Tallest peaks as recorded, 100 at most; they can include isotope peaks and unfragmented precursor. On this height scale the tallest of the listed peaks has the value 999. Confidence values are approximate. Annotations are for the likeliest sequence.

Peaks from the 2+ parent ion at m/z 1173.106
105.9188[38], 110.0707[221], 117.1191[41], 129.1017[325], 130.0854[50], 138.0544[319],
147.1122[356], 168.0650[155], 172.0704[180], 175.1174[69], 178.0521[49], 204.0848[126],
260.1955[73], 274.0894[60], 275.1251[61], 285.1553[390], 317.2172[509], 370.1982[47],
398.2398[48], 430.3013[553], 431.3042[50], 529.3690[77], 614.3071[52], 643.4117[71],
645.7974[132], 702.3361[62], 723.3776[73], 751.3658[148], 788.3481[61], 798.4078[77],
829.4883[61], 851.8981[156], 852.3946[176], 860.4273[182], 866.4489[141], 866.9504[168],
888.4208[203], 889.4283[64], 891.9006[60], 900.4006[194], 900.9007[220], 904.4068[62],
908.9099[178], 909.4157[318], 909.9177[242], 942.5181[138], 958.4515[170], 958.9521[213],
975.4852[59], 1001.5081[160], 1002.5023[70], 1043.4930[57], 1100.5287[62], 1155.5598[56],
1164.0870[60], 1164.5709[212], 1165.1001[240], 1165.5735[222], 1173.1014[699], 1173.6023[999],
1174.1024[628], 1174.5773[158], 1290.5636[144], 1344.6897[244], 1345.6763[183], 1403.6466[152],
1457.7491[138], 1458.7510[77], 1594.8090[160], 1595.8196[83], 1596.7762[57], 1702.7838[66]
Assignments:
  147.1122 y1 +K
  260.1955 y2 +L
  317.2172 y3 +G
  430.3013 y4 +I
  529.3690 y5 +V
  643.4117 y6 +N
  942.5181 y9 +NGQ
  1344.6897 y12 +C[Carbamidomethyl]EI
  1457.7491 y13 +I
  1594.8090 y14 +H
  866.4489 y15 2+ +H
  172.0704 b2 +NG
  285.1553 b3 +L
  398.2398 b4 +L
  614.3071 b6 +TD
  751.3658 b7 +H
  888.4208 b8 +H
  1001.5081 b9 +I
  1290.5636 b11 +C[Carbamidomethyl]E
  645.7974 b11 2+
  1403.6466 b12 +I
  702.3361 b12 2+
  1702.7838 b15 +NGQ
  851.8981 b15 2+
  908.9099 b16 2+ +N
  958.4515 b17 2+ +V
  1043.4930 b19 2+ +IG
  129.1017 y1-H2O
  130.0854 y1-NH3
  900.4006 b16-NH3 2+
  723.3776 a7
  860.4273 a8
  1164.0870 parent-H2O 2+
  1164.5709 parent-NH3 2+
  1173.1014 parent 2+
  275.1251 internal HH
  110.0707 imm. H
  431.3042 y4 isotope
  852.3946 b15 2+ isotope
  866.9504 y15 2+ isotope
  889.4283 b8 isotope
  900.9007 b16-NH3 2+ isotope
  909.4157 b16 2+ isotope
  909.9177 b16 2+ 2nd isotope
  958.9521 b17 2+ isotope
  1173.6023 parent 2+ isotope
  1174.1024 parent 2+ 2nd isotope
  1458.7510 y13 isotope
  1595.8196 y14 isotope
Ranked matches:
#1 NGLLTDHHIC[Carbamidomethyl]EINGQNVIGLK, 99%
PTMs: carbamidomethylation on C10
Monoisotopic mass: 2344.1958 Da
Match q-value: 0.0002
Source protein: Syntenin-1 (Sdcbp, O08992)
Species: Mus musculus
Order not shown by the fragments: N1-G2, T5-D6, C10-E11, N13-Q15

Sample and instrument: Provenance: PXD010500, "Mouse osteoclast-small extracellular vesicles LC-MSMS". The sample is from Mus musculus. Serial centrifugation of culture supernatant, 100,000 g pellet; NP-40 lysis, DTT/iodoacetamide, two-step trypsin digestion; C18 nanoLC 220 min gradient, Q Exactive data-dependent top15 HCD. Recorded for this sample: strain: RAW264.7; material: small extracellular vesicles from maturing osteoclasts; treatment: RANKL 100 ng/mL and M-CSF 10 ng/mL; medium: alpha-MEM with 10% FBS; extract: 100,000 g pellet, tryptic digest. The enzyme used for digestion was trypsin. MS instrument: Q Exactive.